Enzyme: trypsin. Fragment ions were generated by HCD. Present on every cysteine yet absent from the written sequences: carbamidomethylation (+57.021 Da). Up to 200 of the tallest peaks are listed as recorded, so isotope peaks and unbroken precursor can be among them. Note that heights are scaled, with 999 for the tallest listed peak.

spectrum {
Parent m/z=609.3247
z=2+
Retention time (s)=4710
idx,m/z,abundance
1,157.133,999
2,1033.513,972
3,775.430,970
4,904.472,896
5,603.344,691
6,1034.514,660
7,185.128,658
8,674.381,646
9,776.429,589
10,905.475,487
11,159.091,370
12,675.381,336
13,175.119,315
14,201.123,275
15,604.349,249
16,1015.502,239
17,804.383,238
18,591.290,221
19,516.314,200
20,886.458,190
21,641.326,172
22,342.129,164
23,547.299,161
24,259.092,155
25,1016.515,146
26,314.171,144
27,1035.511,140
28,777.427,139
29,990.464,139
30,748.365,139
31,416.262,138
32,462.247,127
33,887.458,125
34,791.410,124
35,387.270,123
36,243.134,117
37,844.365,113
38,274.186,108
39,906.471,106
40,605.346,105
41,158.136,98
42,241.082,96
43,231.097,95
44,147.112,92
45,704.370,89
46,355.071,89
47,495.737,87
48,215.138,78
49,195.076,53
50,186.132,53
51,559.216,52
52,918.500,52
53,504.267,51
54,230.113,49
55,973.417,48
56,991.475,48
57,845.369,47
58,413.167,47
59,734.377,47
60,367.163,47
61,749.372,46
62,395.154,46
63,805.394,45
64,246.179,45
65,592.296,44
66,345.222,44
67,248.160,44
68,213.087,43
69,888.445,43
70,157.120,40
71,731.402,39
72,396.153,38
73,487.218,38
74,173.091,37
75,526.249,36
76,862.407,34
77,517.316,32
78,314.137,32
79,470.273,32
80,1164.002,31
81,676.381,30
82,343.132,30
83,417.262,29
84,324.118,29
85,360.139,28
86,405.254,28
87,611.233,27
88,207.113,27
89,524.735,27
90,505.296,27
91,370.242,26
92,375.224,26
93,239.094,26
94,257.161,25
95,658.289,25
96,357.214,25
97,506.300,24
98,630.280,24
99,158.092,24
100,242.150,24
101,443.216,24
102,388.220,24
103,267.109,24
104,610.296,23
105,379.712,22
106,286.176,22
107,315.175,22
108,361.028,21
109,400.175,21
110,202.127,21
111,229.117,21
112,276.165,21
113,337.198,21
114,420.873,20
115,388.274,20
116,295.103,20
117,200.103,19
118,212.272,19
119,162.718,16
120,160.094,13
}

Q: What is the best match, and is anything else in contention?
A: ALEETASEIVR
Posterior probability: 0.99
Other candidates: -

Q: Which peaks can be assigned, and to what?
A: 175.119 y1, 274.186 y2, 387.270 y3, 516.314 y4, 603.344 y5, 674.381 y6, 775.430 y7, 388.220 y7 2+, 904.472 y8, 1033.513 y9, 185.128 b2, 314.171 b3, 443.216 b4, 158.092 y1-NH3, 257.161 y2-NH3, 370.242 y3-NH3, 886.458 y8-H2O, 1015.502 y9-H2O, 526.249 b5-H2O, 157.133 a2, 286.176 a3, 173.091 int. TA, 213.087 int. ET-H2O, 215.138 int. LE-CO, 231.097 int. ET, 241.082 int. EE-H2O, 243.134 int. LE, 259.092 int. EE, 342.129 int. EET-H2O, 360.139 int. EET, 158.136 a2 M+1, 186.132 b2 M+1, 315.175 b3 M+1, 343.132 int. EET-H2O M+1, 388.274 y3 M+1, 517.316 y4 M+1, 604.349 y5 M+1, 675.381 y6 M+1, 676.381 y6 M+2, 776.429 y7 M+1, 777.427 y7 M+2, 887.458 y8-H2O M+1, 905.475 y8 M+1, 906.471 y8 M+2, 1034.514 y9 M+1, 1035.511 y9 M+2

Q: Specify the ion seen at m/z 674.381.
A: The ion at m/z 674.381 is y6, corresponding to the last 6 residues (ASEIVR), charge 1+.

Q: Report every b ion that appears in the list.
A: b2, b3 and b4.